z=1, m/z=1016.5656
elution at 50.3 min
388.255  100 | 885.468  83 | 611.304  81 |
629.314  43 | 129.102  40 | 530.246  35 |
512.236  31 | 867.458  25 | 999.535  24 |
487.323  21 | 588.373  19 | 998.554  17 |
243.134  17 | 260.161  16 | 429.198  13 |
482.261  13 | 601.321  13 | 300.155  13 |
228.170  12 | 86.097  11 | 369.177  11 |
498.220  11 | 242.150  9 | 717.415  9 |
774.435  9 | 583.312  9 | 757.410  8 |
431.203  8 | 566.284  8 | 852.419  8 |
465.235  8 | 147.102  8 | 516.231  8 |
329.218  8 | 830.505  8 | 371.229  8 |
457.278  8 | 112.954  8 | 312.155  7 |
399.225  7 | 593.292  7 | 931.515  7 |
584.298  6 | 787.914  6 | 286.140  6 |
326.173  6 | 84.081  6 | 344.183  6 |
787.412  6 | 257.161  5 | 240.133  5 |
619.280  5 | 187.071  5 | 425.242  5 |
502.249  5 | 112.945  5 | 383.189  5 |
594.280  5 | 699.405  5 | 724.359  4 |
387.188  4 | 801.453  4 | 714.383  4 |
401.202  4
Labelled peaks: 84.081 immonium K-NH3, 86.097 immonium L/I, 187.071 b2, 228.170 int(VK), 242.150 y2-H2O, 243.134 int(EI), 257.161 int(KQ), 260.161 y2, 300.155 b3, 326.173 int(IET-H2O), 329.218 int(TVK), 344.183 int(IET), 388.255 y3, 401.202 a4, 429.198 b4, 457.278 int(TVKQ), 487.323 y4, 502.249 a5, 512.236 b5-H2O, 530.246 b5, 588.373 y5, 601.321 a6, 611.304 b6-H2O, 629.314 b6, 699.405 y6-H2O, 717.415 y6, 757.410 b7, 830.505 y7, 867.458 b8-H2O, 885.468 b8, 998.554 precursor-H2O, 999.535 precursor-NH3
Putative peptide: GEIETVKQL
Confidence in the match: 0.99
Next best: n/a
PTMs: none | Chemical formula: C44H77N11O16 | Theoretical neutral mass: 1015.5550 Da | Mass error: +3.3 ppm | Intensity explained: 72% | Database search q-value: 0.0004 | From protein: Leucine-rich PPR motif-containing protein, mitochondrial (LRPPRC, P42704) | Location: 800-808 | Organism: Homo sapiens

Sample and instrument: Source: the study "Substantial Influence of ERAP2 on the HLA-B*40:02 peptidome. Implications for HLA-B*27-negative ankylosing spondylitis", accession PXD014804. Species sampled: Homo sapiens. Experimental condition: strain: HMy2.C1R transfected with HLA-B*40:02; material: B lymphoblastoid cells; extract: HLA class I-bound peptides (W6/32 immunoaffinity, acid elution). Was there a digestion step? No, the peptides were measured without protease treatment. Spectra were acquired by HCD fragmentation; the instrument was Q Exactive.